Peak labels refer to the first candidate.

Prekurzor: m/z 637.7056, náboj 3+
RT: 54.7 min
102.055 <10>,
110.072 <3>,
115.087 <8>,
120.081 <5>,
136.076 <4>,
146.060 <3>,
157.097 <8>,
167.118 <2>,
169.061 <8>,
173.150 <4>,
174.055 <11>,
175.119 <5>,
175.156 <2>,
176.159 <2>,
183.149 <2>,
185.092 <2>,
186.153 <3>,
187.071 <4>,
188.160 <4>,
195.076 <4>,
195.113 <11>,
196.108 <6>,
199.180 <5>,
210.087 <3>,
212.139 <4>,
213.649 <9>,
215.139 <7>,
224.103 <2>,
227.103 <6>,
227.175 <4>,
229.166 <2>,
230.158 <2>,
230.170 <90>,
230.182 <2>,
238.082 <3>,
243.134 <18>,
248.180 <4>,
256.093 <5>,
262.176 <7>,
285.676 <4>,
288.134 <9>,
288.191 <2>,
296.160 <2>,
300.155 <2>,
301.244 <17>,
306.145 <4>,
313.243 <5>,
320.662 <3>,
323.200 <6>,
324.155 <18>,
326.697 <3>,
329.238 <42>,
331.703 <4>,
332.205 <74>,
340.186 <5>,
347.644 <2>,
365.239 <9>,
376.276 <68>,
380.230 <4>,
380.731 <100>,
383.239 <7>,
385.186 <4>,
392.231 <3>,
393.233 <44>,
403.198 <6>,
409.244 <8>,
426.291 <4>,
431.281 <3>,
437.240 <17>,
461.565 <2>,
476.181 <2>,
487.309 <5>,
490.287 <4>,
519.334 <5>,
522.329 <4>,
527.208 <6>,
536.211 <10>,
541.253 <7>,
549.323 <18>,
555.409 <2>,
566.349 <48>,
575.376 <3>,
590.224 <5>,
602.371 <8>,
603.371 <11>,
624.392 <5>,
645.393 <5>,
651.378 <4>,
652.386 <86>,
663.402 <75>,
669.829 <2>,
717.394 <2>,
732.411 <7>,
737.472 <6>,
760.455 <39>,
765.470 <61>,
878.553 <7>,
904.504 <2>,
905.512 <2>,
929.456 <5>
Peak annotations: y1 376.276, y2 566.349, y3 663.402, y3^2+ 332.205, y4 760.455, y4^2+ 380.731, y6 904.504, b1 329.238, b2 426.291, b4 652.386, b5 765.470, b6 878.553, y2-NH3 549.323, y3-H2O 645.393, a1 301.244, a4 624.392, a5 737.472, internal SP-CO 157.097, internal PP-CO 167.118, internal EG-H2O 169.061, internal SP 185.092, internal EG 187.071, internal PP 195.113, internal LL-CO 199.180, internal EL-CO 215.139, internal PE 227.103, internal LL 227.175, internal EL 243.134, internal PW[+3.9949] 288.134, internal LEG 300.155, internal PPE-H2O 306.145, internal PPE 324.155, internal PEL 340.186, internal PPW[+3.9949] 385.186, internal PPEL 437.240, immonium E 102.055, intact tag 230.170, y6 iso1 905.512
ID: [+229.1629]-VPPELLEGSPPW[+3.9949]K[+229.1629]
Certainty: 0.90
Not ruled out: none
Elemental formula: C84[13C]8H145N17[15N]2O24; Explained intensity: 74%; Backbone bonds with an ion: 10 of 12; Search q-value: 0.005; Organism: Mus musculus; Observed mass: 1910.095 Da; Residues the ladder does not order: P3-E4, G8-S9

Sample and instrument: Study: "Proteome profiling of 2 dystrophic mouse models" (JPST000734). The sample material stems from Mus musculus. Sample conditions: strain: C57BL/6 background; material: tibialis anterior muscle; health: mixed: healthy and Duchenne muscular dystrophy models; multiplexed genotypes: wild type, mdx, mdx52 (3 mice each); fraction: IEF fraction 53. Proteolysis was carried out with trypsin. For these measurements the instrument was Q Exactive and fragmentation was done by HCD.